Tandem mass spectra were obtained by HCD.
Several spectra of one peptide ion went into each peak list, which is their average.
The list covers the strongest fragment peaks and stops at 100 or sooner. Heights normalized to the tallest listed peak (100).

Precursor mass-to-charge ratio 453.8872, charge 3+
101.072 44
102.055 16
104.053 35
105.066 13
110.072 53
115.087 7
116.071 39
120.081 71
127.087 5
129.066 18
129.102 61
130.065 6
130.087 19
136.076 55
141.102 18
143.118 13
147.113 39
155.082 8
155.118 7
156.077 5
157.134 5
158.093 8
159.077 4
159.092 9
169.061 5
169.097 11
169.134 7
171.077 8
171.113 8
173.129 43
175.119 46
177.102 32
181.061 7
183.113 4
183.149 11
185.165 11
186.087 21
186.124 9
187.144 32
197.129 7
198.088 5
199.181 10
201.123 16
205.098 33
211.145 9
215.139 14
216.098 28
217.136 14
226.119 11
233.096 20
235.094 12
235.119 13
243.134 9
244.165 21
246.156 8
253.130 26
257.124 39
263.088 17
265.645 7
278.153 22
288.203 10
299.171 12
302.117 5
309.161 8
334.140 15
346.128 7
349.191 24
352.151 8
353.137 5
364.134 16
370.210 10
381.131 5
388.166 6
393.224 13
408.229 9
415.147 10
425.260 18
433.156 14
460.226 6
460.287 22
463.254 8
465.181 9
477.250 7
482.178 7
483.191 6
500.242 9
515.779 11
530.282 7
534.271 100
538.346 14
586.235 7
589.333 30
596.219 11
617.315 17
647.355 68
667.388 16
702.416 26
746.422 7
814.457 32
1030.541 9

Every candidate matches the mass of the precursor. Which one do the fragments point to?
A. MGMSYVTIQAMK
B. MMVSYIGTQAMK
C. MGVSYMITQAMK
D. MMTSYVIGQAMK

The answer is D.

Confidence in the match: almost certain
Peak labels: 101.072 [immonium Q], 104.053 [immonium M], 129.102 [y1-H2O+], 130.087 [y1-NH3+], 136.076 [immonium Y], 147.113 [y1+], 235.094 [a2+], 257.124 [internal GQA], 263.088 [b2+], 278.153 [y2+], 299.171 [internal IGQ], 334.140 [internal TSY-H2O], 346.128 [b3-H2O+], 349.191 [y3+], 352.151 [internal TSY], 364.134 [b3+], 370.210 [internal IGQA], 388.166 [internal GQAM], 433.156 [b4-H2O+], 460.226 [y4-NH3+], 463.254 [internal SYVI], 477.250 [y4+], 483.191 [internal MTSY], 534.271 [y5+], 596.219 [b5-H2O+], 647.355 [y6+], 746.422 [y7+]